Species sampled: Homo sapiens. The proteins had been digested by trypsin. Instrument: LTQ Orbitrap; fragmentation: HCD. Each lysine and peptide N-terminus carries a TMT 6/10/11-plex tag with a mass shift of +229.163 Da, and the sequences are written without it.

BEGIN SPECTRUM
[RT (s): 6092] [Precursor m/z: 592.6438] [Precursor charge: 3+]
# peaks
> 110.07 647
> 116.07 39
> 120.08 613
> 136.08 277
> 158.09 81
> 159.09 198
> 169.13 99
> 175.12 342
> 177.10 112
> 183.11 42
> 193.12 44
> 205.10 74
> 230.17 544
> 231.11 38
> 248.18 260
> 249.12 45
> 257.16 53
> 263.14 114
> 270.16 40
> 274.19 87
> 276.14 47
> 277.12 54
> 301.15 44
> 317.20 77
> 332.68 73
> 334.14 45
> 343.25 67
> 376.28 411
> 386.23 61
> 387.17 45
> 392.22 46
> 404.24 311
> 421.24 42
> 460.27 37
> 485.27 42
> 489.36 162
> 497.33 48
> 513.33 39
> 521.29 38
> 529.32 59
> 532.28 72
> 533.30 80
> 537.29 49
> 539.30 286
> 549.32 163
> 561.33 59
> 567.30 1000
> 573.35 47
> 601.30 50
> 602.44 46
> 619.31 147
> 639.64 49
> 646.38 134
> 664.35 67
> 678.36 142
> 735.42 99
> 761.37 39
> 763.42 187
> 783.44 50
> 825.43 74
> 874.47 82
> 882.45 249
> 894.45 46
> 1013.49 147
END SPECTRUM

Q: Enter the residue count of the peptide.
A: Residues: 13.

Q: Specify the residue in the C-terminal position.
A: Arginine (R)

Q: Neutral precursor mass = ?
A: It comes to 1774.910 Da, via (m/z − 1.00728) × 3.

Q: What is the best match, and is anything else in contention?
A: SSYPVMGFEFQVR
P(correct): 90%
Also possible: none

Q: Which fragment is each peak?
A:
| m/z | ion |
|---|---|
| 175.12 | y1 |
| 274.19 | y2 |
| 678.36 | y5 |
| 825.43 | y6 |
| 882.45 | y7 |
| 1013.49 | y8 |
| 317.20 | b1 |
| 404.24 | b2 |
| 567.30 | b3 |
| 664.35 | b4 |
| 763.42 | b5 |
| 158.09 | y1-17 |
| 257.16 | y2-17 |
| 386.23 | b2-18 |
| 539.30 | a3 |
| 735.42 | a5 |
| 177.10 | GF-28 internal |
| 205.10 | GF internal |
| 249.12 | FE-28 internal |
| 276.14 | FQ internal |
| 277.12 | FE internal |
| 334.14 | GFE internal |
| 120.08 | imm. F |
| 136.08 | imm. Y |
| 230.17 | cleaved tag |
Probably co-isolated: MTALHWATEHNHQEVVELLIK [z=5] - y1 376.28, y2 489.36, b3 533.30, y3 602.44, b4 646.38, b5 783.44